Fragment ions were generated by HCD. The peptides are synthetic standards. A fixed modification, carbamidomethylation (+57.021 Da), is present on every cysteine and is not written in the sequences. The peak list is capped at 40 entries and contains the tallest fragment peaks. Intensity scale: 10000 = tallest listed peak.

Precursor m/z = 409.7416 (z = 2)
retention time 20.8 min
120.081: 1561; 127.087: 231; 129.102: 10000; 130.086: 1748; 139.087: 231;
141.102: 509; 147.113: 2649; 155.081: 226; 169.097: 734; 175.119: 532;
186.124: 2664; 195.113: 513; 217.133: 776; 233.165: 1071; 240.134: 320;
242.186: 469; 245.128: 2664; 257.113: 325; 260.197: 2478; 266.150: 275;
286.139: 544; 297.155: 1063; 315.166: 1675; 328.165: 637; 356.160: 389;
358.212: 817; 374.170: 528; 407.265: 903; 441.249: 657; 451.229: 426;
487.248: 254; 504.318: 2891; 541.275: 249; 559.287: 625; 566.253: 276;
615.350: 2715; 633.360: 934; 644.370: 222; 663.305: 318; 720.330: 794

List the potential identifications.
GKEPFIK
Assignment confidence: firm, 99%
Runners-up: none

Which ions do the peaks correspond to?
120.081 -> imm F, 129.102 -> y1-H2O, 130.086 -> y1-NH3, 147.113 -> y1, 169.097 -> b2-NH3, 186.124 -> b2, 217.133 -> internal PF-CO, 242.186 -> y2-H2O, 245.128 -> internal PF, 260.197 -> y2, 297.155 -> b3-H2O, 315.166 -> b3, 356.160 -> internal EPF-H2O, 358.212 -> internal PFI, 374.170 -> internal EPF, 407.265 -> y3, 504.318 -> y4, 541.275 -> b5-H2O, 559.287 -> b5, 615.350 -> y5-H2O, 633.360 -> y5

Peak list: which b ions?
b2, b3 and b5.

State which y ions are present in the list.
y1, y2, y3, y4 and y5.